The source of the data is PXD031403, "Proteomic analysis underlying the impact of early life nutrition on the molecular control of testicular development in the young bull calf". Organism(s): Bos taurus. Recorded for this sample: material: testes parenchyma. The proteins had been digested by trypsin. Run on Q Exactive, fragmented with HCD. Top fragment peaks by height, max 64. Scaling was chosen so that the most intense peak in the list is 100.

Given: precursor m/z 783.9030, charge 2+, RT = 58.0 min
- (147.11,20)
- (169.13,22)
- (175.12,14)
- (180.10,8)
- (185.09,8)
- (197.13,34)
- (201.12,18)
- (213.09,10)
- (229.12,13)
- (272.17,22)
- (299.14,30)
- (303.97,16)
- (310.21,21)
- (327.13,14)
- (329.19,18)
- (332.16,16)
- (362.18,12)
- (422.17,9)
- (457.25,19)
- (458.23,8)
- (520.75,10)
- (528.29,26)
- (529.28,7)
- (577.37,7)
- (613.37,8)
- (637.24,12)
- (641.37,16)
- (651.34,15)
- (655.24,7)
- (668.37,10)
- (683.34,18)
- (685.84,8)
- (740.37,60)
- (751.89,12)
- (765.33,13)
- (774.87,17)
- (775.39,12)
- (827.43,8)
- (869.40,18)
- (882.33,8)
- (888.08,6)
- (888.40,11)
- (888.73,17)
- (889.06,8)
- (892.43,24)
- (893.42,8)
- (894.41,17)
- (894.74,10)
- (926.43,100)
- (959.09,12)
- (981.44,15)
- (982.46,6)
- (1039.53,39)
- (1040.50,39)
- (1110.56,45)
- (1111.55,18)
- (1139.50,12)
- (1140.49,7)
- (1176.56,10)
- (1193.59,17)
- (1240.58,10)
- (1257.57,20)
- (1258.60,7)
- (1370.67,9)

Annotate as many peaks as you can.
169.13 [a2] | 175.12 [y1] | 197.13 [b2] | 272.17 [y2] | 310.21 [b3] | 329.19 [y3] | 332.16 [internal LM[Oxidation]A] | 362.18 [y8-NH3^2] | 457.25 [b4] | 458.23 [y4] | 528.29 [b5] | 529.28 [y5] | 577.37 [b6-CH4SO] | 613.37 [a6] | 641.37 [b6] | 683.34 [y7] | 685.84 [y14^2] | 740.37 [y8] | 775.39 [precursor-NH3^2] | 827.43 [b8] | 869.40 [y9] | 926.43 [y10] | 1039.53 [y11] | 1110.56 [y12] | 1193.59 [y13-CH4SO] | 1240.58 [y13-NH3] | 1257.57 [y13] | 1370.67 [y14]

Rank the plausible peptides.
PVLM[Oxidation]ALGEGPGAEGPR
Certainty: 99%
Also possible: none close

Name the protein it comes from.
Transcription intermediary factor 1-beta (TRIM28, E1BJG5), residues 579 to 594.

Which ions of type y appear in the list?
y1, y2, y3, y4, y5, y7, y8, y9, y10, y11, y12, y13 and y14.

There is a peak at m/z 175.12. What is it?
The annotation at m/z 175.12 is y1, which stands for the last residue (R), charge 1+.